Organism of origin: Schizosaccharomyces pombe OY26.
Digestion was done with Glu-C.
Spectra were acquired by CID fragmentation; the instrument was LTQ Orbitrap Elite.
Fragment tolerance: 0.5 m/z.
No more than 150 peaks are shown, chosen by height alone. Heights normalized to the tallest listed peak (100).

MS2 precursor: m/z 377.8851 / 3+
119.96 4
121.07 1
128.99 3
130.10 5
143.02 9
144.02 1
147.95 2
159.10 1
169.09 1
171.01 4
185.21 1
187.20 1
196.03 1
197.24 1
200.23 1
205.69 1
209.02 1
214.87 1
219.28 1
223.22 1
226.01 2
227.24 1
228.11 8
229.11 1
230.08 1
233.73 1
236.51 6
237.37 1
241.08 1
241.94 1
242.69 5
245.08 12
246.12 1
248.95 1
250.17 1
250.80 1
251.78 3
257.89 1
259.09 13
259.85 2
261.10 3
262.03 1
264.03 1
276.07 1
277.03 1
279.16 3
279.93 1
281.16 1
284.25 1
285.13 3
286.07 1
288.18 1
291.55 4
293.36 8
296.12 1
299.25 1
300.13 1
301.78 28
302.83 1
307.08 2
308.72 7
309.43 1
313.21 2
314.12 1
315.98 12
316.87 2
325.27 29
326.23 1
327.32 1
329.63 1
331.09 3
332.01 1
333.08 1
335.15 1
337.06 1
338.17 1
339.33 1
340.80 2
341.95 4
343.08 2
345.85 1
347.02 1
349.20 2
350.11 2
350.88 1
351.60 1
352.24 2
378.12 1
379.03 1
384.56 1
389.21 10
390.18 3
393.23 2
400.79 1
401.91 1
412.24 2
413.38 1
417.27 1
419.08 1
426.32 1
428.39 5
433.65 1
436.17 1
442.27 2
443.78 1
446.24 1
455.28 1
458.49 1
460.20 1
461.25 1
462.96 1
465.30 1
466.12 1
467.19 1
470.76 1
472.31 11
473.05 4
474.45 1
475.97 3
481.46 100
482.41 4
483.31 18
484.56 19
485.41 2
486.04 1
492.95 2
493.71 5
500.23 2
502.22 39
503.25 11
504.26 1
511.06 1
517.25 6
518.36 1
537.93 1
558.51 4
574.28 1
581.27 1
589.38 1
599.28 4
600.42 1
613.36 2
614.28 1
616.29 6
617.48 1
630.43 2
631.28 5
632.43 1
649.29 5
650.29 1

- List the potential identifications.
  GIKLAFEKPE
Probability correct: 99%

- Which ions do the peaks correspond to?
  119.96: imm(F)
143.02: a2
147.95: y1
171.01: b2
245.08: y2
315.98: b6 2+
325.27: y5 2+
472.31: y8-H2O 2+
481.46: y8 2+
483.31: b5
492.95: b9 2+
502.22: y4
503.25: y4 isotope
630.43: b6
649.29: y5
650.29: y5 isotope

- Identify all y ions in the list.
  y1, y2, y4, y5 and y8.